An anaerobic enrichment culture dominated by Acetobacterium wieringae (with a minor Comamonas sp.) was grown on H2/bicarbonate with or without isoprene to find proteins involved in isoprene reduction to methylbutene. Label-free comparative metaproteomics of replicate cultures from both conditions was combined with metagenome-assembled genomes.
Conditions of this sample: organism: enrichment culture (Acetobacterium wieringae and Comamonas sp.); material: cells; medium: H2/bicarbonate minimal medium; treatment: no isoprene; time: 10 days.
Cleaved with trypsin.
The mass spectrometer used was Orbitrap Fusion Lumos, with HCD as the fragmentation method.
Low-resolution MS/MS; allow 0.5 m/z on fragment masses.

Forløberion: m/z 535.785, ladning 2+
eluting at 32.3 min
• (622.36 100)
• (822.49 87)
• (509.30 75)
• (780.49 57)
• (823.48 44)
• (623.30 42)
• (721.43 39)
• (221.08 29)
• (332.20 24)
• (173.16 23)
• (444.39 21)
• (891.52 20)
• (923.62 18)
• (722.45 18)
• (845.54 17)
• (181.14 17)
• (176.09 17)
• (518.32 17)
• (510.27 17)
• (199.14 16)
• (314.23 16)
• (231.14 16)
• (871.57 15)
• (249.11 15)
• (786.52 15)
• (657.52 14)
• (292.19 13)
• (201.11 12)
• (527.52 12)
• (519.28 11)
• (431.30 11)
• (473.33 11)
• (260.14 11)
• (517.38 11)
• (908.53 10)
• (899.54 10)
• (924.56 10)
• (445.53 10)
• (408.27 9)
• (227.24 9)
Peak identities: 509.30: y(4), 622.36: y(5), 721.43: y(6), 822.49: y(7), 923.62: y(8), 249.11: b(2), 231.14: b(2)-H2O, 332.20: b(3)-H2O, 431.30: b(4)-H2O, 221.08: a(2), 510.27: y(4) iso1, 623.30: y(5) iso1, 722.45: y(6) iso1, 823.48: y(7) iso1, 924.56: y(8) iso1
Rank 1: FTTVLGNYR
Match confidence: very strong, 99%
Alternative assignments: -
Modifications: none; Backbone bonds with an ion: 5 of 8; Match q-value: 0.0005; Precursor neutral mass: 1069.555 Da; Order not shown by the fragments: G6-R9